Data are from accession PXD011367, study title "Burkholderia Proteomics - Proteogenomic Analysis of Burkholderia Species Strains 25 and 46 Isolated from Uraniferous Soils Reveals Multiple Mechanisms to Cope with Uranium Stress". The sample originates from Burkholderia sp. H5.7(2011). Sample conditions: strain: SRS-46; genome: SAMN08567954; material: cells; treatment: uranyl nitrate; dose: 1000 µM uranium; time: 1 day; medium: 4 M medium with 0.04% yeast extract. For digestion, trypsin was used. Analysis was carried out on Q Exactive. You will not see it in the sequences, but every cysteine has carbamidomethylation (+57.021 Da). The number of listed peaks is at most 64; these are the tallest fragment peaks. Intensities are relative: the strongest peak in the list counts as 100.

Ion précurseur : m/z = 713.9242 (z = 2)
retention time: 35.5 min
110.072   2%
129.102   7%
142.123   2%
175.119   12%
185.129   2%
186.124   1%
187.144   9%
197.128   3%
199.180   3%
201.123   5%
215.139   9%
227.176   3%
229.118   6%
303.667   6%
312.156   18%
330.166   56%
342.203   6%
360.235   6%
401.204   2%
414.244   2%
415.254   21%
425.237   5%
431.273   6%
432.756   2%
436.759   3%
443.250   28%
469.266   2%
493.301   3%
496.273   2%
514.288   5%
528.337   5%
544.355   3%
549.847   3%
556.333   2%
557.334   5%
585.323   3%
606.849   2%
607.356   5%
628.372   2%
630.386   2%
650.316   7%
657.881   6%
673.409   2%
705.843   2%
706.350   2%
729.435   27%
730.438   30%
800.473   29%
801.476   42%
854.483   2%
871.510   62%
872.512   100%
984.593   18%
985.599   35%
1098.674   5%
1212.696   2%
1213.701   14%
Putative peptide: LTDLIAAGQLAGKR
Confidence: confident
Modifications: none
Explained intensity: 54%
Bonds covered: 10 of 13
Measured neutral mass: 1425.834 Da
Residues the ladder does not order: L1-T2, G8-Q9, G12-K13
Fragment ions: {"175.119": "y(1)", "185.129": "int(IA)", "186.124": "int(GK)", "187.144": "a(2)", "197.128": "b(2)-H2O", "199.180": "int(LI-CO)", "201.123": "int(DL-CO)", "215.139": "b(2)", "227.176": "int(LI)", "229.118": "int(DL)", "312.156": "b(3)-H2O", "330.166": "b(3)", "342.203": "int(DLI)", "360.235": "y(3)", "414.244": "y(4)-NH3", "415.254": "a(4)", "425.237": "b(4)-H2O", "431.273": "y(4)", "443.250": "b(4)", "528.337": "a(5)", "544.355": "y(5)", "556.333": "b(5)", "729.435": "y(7)", "800.473": "y(8)", "854.483": "y(9)-NH3", "871.510": "y(9)", "984.593": "y(10)", "1212.696": "y(12)"}